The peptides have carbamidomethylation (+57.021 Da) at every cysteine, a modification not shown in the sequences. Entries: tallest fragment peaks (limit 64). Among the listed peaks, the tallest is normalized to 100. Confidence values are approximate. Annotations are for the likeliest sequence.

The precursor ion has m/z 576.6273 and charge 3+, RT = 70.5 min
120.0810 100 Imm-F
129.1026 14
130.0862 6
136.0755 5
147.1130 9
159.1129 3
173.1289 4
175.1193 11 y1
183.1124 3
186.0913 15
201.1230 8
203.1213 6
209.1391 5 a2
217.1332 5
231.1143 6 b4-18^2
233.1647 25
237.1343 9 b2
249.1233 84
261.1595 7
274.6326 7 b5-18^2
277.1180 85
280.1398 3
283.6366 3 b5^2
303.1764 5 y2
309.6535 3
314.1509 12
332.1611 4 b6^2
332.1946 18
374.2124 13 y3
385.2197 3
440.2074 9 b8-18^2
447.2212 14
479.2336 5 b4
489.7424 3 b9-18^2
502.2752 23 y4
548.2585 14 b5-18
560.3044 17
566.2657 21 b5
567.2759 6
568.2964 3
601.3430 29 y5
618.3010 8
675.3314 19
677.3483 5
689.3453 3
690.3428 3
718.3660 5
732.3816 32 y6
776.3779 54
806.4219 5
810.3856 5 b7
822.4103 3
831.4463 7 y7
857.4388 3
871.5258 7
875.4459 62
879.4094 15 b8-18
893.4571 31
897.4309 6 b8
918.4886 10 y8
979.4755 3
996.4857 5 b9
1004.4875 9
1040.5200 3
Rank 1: HVQNSPFSVMVQAQR
Confidence: secure
Chemical formula: C74H118N24O22S
Theoretical neutral mass: 1726.8573 Da
Mass error: +1.6 ppm
Explained intensity: 38%
Order not shown by the fragments: H1-V2, Q3-N4

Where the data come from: The origin of the sample is Nematostella vectensis. Digestion protease: trypsin. For these measurements the instrument was Q Exactive and fragmentation was done by HCD.